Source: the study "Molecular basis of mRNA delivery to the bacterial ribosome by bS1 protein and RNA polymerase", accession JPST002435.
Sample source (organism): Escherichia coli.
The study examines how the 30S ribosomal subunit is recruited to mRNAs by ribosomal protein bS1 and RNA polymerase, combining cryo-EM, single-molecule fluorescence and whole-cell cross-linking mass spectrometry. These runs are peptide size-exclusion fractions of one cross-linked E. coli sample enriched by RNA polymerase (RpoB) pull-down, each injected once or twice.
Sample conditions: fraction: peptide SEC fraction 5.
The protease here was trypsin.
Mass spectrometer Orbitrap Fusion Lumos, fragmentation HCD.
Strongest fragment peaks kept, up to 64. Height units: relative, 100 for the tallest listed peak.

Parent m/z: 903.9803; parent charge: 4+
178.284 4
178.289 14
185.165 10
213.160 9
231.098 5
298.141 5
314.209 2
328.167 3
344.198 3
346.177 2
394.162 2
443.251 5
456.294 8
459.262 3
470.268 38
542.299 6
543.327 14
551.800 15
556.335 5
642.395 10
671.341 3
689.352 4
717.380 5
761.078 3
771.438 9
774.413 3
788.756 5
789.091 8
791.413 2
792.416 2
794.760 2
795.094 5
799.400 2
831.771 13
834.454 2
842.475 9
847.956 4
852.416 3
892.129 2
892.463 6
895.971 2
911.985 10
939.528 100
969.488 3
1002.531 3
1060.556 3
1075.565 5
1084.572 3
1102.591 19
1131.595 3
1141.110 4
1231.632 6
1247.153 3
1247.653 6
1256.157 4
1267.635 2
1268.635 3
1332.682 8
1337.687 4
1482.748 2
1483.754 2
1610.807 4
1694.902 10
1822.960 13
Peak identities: 456.294 (y4); 543.327 (y5 +S); 642.395 (y6 +V); 771.438 (y7 +E); 842.475 (y8 +A); 939.528 (y9 +P); 470.268 (y9^2); 1102.591 (y10 +Y); 551.800 (y10^2); 1231.632 (y11 +E); 1332.682 (y12 +T); 895.971 (y16^2); 213.160 (b2 +IV); 314.209 (b3 +T); 443.251 (b4 +E); 556.335 (b5 +I); 1060.556 (b9); 1131.595 (b10 +A); 791.413 (b14^2); 1694.902 (b15 +I); 847.956 (b15^2); 1822.960 (b16 +Q); 911.985 (b16^2); 1084.572 (b19^2 +PTF); 1141.110 (b20^2 +I); 1256.157 (b22^2 +TE); 1337.687 (b23^2 +Y); 1002.531 (b18-NH3^2); 1075.565 (b19-H2O^2); 1247.153 (b22-H2O^2); 1247.653 (b22-NH3^2); 185.165 (a2); 231.098 (TE internal); 298.141 (PAE internal); 328.167 (PTF-H2O internal); 346.177 (PTF internal); 394.162 (TEY internal); 459.262 (PTFI internal); 689.352 (PTFITE internal)
Peptide matches:
1. IVTEIFEEVAEAHLIQPTFITEYPAEVSPLAR	99%
Modifications: none | Theoretical neutral mass: 3611.8763 Da | Protein: Lysine--tRNA ligase (lysS, Q8XD57) | Residues: 371-402 | Taxon: Escherichia coli | Precursor neutral mass: 3611.892 Da